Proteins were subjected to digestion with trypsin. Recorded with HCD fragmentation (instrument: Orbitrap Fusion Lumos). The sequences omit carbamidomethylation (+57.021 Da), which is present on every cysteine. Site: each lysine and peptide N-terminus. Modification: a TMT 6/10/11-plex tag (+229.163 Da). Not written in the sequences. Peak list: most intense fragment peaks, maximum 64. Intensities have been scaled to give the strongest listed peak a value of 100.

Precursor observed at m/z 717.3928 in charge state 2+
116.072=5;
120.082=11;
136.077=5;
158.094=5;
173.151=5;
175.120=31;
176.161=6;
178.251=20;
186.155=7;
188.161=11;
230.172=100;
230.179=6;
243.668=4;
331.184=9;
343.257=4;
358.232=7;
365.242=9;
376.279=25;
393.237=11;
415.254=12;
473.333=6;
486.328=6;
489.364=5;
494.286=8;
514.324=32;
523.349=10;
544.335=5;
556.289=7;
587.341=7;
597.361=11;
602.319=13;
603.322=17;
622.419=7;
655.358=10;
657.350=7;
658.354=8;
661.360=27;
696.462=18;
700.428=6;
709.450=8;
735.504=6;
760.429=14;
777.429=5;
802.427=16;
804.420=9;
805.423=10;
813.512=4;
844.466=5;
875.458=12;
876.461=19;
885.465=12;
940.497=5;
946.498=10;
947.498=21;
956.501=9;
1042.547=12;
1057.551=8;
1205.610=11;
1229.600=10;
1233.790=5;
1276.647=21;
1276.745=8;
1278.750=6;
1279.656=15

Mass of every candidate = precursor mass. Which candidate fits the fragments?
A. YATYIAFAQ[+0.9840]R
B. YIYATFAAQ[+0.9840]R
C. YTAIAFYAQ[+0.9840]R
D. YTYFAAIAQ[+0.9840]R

D fits best.

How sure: very high
Peak labels: 230.172 is whole tag, 175.120 is y1, 875.458 is b5, 393.237 is b1, 120.082 is immonium F, 946.498 is b6, 804.420 is b4, 365.242 is a1, 494.286 is b2, 657.350 is b3, 136.077 is immonium Y, 158.094 is y1-NH3, 940.497 is y8, 777.429 is y7